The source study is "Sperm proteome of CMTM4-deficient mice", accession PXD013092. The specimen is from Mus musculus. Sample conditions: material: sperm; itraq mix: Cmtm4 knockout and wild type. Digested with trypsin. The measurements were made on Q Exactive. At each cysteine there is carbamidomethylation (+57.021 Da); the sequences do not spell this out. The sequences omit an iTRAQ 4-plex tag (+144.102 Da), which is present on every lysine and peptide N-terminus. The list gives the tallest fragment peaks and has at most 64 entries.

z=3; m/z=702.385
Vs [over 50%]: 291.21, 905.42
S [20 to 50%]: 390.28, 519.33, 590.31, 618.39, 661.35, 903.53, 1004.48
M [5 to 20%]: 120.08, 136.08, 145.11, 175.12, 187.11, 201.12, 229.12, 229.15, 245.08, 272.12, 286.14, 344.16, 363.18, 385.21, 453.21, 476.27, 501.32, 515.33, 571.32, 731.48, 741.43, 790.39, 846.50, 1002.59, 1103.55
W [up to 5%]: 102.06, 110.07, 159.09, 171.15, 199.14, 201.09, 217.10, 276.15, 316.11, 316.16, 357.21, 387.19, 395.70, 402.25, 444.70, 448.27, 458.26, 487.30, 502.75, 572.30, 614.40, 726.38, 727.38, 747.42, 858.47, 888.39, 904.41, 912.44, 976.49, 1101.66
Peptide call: MSINAEDVVVGDLVEVK, very high, 99%
Mods: only the fixed ones | Cleavages seen: 16 of 16 | Protein match: Sodium/potassium-transporting ATPase subunit alpha-1 (Atp1a1, Q8VDN2) | Position in protein: 178-194 | Taxon: Mus musculus | Residues the ladder does not order: none
Explained peaks: 905.42 (b7+) | 291.21 (y1+) | 1004.48 (b8+) | 390.28 (y2+) | 519.33 (y3+) | 590.31 (b4+) | 618.39 (y4+) | 903.53 (y7+) | 661.35 (b5+) | 476.27 (b3+) | 1002.59 (y8+) | 501.32 (y3-H2O+) | 790.39 (b6+) | 1103.55 (b9+) | 145.11 (whole tag) | 731.48 (y5+) | 272.12 (int. VGD) | 363.18 (b2+) | 846.50 (y6+) | 229.12 (int. DL) | 286.14 (int. GDL) | 201.12 (int. SI) | 385.21 (int. VGDL) | 245.08 (int. ED) | 448.27 (a3+) | 171.15 (int. VV-CO) | 888.39 (b7-NH3+) | 102.06 (E immonium) | 316.11 (int. AED) | 201.09 (int. AE) | 572.30 (b4-H2O+) | 1101.66 (y9+) | 458.26 (b3-H2O+) | 199.14 (int. VV) | 976.49 (a8+) | 276.15 (b1+)